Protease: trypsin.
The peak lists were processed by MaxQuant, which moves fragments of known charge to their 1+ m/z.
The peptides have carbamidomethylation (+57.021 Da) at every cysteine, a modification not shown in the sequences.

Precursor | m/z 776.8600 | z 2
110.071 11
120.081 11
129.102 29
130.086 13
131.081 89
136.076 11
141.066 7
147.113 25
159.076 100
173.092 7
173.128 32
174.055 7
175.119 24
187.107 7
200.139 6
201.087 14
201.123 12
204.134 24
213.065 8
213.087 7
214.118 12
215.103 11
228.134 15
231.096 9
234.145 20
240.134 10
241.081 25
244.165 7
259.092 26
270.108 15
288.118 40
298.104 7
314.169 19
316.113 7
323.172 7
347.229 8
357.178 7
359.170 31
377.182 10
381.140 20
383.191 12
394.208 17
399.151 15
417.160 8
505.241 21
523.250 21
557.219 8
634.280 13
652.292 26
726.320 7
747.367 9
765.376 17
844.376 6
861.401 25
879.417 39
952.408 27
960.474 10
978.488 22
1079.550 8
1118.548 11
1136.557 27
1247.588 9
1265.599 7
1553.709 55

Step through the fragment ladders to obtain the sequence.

The precursor m/z of 776.8600 at charge 2+ translates to a neutral mass of 1551.705 Da.

y series, read from the C-terminus, starting from water plus a proton (19.018):
y1 147.113: +128.095 = K
y2 204.134: +57.021 = G
y3 394.208: +190.074 = W(+3.99)
y4 523.250: +129.042 = E
y5 652.292: +129.042 = E
y6 765.376: +113.084 = L/I
y7 879.417: +114.041 = N
y8 978.488: +99.071 = V
y10 1136.557: +158.069 = a gap that fits A + S, or G + T (order open)
y11 1265.599: +129.042 = E
Step from the final y ion to the whole peptide (MH+): 287.11 = a gap that fits T + W (order open)

The b series is read from the N-terminus and starts from a proton (1.007):
b2 159.076: +158.069 = a gap that fits A + S, or G + T (order open)
b3 288.118: +129.042 = E
b4 417.160: +129.042 = E

What the steps support is {158.069}EE{158.069}VNLEEW(kyn)GK; they leave the rest open. Mass does not tell L from I, so L stands for either.

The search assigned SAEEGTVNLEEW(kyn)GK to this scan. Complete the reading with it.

158.069 Da is SA, whose residues add up to 158.069.
158.069 Da is GT, whose residues add up to 158.069.
Total: 1551.705 Da calculated, 1551.705 Da from the precursor.

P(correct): 90%
Peaks accounted for:
y_1 147.113
y_2 204.134
y_3 394.208
y_4 523.250
y_5 652.292
y_6 765.376
y_7 879.417
y_8 978.488
y_10 1136.557
y_11 1265.599
b_2 159.076
b_3 288.118
b_4 417.160
y_1-18 129.102
y_1-17 130.086
y_2-17 187.107
y_3-17 377.182
y_4-18 505.241
y_5-18 634.280
y_6-18 747.367
y_7-18 861.401
y_8-18 960.474
y_10-18 1118.548
y_11-18 1247.588
b_2-18 141.066
b_3-18 270.108
b_4-18 399.151
b_6-18 557.219
a_2 131.081
internal AE-28 173.092
internal TV-28 173.128
internal NL-28 200.139
internal AE 201.087
internal TV 201.123
internal VN 214.118
internal NL 228.134
internal EE-28 231.096
internal EE-18 241.081
internal EE 259.092
internal EEG-18 298.104
internal EEG 316.113
internal NLE 357.178